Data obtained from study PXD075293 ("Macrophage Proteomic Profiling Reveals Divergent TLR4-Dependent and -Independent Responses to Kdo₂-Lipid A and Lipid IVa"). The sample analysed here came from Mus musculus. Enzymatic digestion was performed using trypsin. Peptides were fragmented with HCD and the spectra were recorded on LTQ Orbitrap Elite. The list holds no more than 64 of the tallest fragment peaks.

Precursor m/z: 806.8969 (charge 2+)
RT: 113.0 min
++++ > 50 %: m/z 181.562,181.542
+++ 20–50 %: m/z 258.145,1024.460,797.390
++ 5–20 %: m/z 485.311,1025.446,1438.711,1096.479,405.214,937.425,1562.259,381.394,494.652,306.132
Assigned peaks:
- 937.425: y7
- 1024.460: y8
- 258.145: b3
- 405.214: b4
Top candidate: SGIFLASELEDFER
Estimated probability: 0.90
PTMs: none | Molecular formula: C72H109N17O25 | Precursor mass error: +0.7 ppm | Organism: Mus musculus